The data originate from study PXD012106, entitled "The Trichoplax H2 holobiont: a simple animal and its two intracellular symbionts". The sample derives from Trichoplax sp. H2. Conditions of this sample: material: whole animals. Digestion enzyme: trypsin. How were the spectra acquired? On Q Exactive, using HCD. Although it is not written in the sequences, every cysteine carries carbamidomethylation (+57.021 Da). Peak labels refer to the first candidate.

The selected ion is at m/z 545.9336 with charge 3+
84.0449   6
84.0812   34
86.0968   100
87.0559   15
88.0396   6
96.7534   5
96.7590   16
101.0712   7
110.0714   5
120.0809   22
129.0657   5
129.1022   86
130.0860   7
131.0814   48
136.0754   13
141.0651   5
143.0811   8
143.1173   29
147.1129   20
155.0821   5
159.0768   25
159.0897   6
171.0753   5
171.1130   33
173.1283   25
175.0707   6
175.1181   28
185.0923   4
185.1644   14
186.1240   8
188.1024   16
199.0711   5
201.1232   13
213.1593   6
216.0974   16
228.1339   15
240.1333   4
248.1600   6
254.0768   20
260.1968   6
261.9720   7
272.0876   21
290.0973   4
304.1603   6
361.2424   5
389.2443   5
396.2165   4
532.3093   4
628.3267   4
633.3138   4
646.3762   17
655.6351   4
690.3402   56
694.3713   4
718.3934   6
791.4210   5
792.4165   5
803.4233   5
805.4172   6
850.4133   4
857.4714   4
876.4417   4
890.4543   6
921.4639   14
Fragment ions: 147.1129 is y1; 260.1968 is y2; 389.2443 is y3; 694.3713 is y6; 791.4210 is y7; 396.2165 is y7++; 159.0768 is b2; 129.1022 is y1-H2O; 130.0860 is y1-NH3; 141.0651 is b2-H2O; 131.0814 is a2; 216.0974 is ASG internal; 84.0449 is E-H2O immonium; 84.0812 is K-NH3 immonium; 86.0968 is L/I immonium; 88.0396 is D immonium; 120.0809 is F immonium
Potential peptides:
- SASGKPDSDPSFAELK (confidence 0.90)
Precursor error: +0.1 ppm | Intensity explained: 44% | Backbone bonds with an ion: 6 of 15 | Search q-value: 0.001 | Protein: FERM domain-containing protein (TRIADDRAFT_19795, B3RHY4) | Location: 1993-2008 | Precursor neutral mass: 1634.779 Da | Residues the ladder does not order: S1-A2, S3-D9, S11-A13